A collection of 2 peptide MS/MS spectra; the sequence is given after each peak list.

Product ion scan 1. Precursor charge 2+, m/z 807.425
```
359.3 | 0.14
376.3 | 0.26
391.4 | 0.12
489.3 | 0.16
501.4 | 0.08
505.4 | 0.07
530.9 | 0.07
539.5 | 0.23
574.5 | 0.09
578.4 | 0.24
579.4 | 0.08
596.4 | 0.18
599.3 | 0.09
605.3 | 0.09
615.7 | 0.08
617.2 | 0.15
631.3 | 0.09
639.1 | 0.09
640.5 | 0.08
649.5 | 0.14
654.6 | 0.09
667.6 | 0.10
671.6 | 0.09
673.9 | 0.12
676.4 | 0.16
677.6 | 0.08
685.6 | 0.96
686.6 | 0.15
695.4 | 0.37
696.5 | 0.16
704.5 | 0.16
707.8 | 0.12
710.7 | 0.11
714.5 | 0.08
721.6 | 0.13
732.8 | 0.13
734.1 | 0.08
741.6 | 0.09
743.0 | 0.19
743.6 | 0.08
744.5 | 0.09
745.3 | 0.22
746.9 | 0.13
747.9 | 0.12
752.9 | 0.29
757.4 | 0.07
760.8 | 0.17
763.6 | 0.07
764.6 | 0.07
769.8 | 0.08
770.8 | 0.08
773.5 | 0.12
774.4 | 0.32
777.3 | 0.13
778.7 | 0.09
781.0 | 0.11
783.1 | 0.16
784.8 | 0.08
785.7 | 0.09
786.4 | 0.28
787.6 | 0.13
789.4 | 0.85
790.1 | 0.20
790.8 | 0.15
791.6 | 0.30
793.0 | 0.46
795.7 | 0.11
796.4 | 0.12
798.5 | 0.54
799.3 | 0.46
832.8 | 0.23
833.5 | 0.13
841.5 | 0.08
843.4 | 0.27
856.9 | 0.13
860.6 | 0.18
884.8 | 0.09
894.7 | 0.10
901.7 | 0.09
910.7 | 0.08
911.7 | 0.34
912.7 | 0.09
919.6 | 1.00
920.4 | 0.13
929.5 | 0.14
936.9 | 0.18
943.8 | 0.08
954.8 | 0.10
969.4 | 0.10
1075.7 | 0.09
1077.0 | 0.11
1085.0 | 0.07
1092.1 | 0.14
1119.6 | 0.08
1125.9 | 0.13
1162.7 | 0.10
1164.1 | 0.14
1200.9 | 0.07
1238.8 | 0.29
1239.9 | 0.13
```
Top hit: (-17.03)-QLLNSGVSM(+15.99)PVIQTK
Confidence: almost certain
Calculated mass: 1612.8494 Da
Protein match: Nucleolus and neural progenitor protein (NEPRO, Q6NW34)
Marked peaks: y3+ 376.3, y4+ 489.3, y6+ 685.6, y8+ 919.6, y10+ 1075.7, y11+ 1162.7, y12++ 639.1, b5+ 539.5, b6+ 596.4, b9+ 929.5, b12+ 1238.8, y3-NH3+ 359.3, b6-H2O+ 578.4, b8-H2O+ 764.6, b7+ or y13++ 695.4, parent-H2O++ 798.5, y6+ isotope 686.6, b12+ isotope 1239.9

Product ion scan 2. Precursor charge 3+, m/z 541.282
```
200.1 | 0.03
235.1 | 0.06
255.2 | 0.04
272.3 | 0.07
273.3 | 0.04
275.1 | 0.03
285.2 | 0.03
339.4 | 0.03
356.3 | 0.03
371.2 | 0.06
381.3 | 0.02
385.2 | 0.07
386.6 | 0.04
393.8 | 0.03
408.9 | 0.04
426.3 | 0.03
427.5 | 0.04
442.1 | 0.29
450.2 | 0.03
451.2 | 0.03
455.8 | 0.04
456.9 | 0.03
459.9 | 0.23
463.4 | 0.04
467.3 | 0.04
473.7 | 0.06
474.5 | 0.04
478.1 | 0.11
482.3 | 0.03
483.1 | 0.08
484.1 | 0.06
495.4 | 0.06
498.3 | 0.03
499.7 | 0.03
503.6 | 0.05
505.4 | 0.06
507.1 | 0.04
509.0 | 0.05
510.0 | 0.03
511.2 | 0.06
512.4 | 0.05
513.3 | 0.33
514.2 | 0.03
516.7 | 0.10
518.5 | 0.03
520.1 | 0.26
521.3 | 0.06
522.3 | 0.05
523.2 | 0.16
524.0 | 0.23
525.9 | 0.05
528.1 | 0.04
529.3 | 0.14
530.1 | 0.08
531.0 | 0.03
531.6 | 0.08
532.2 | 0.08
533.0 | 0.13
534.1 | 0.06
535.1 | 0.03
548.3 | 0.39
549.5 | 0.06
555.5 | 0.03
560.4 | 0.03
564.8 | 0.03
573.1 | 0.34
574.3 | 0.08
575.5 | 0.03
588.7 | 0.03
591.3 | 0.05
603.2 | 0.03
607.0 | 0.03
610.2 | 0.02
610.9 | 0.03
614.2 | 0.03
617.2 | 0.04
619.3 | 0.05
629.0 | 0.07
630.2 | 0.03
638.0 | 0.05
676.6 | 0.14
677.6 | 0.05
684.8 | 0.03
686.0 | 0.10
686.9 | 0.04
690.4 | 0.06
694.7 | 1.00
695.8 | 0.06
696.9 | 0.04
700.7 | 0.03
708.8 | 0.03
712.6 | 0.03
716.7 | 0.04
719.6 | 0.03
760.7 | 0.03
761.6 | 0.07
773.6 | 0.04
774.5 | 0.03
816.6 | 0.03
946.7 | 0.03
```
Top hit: SM(+15.99)NEIKNLQYLPR
Confidence: almost certain
Calculated mass: 1620.8294 Da
Protein match: Lysine-specific demethylase 9 (RSBN1, Q5VWQ0)
Marked peaks: y2+ 272.3, y3+ 385.2, y4+ 548.3, y5+ 676.6, y8++ 516.7, y9++ 573.1, y11++ 694.7, b2+ 235.1, b4+ 478.1, b5+ 591.3, y4+ isotope 549.5, y5+ isotope 677.6

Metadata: In terms of species, the sample is from Homo sapiens. Peptides were produced with trypsin as the protease. Spectra were recorded on LTQ Orbitrap Velos using CID fragmentation. Low-resolution MS/MS; allow 0.5 m/z on fragment masses.